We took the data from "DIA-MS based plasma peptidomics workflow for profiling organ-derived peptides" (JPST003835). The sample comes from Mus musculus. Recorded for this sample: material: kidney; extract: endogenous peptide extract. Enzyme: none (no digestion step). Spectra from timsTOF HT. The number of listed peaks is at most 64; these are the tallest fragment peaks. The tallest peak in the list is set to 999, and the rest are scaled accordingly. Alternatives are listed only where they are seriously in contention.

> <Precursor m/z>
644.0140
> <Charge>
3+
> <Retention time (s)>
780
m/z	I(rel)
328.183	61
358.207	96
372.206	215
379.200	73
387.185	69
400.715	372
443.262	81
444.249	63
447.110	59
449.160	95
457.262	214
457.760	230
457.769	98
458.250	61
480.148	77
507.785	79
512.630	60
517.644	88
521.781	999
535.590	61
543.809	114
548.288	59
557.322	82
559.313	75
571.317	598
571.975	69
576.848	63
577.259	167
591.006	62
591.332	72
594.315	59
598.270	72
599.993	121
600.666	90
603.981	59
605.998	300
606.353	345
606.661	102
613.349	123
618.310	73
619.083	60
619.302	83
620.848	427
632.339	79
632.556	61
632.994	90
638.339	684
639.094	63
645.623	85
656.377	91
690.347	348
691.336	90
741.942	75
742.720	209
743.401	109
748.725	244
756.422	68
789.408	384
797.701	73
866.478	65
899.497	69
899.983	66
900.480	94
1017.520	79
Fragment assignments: 449.16 (y4); 577.26 (y5 +K); 690.35 (y6 +I); 789.41 (y7 +V); 1017.52 (y9 +EV); 594.32 (y11^2 +GL); 606.35 (b5); 743.40 (b6 +H); 372.21 (b6^2); 400.72 (b7^2 +G); 457.26 (b8^2 +L); 521.78 (b9^2 +E); 571.32 (b10^2 +V); 620.85 (b11^2 +V); 899.50 (b16^2); 638.34 (precursor-NH3^3); 457.76 (b8^2+i)
Interpretation: AQLRHHGLEVVIKNDSN
Conf.: 99%
Mods: none; Chemical formula: C82H136N28O26; Calculated mass: 1929.0181 Da; Bonds covered: 10 of 16; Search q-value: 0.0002; Protein: Upstream stimulatory factor 1 (Usf1, Q61069); Location: 294-310; Measured neutral mass: 1929.020 Da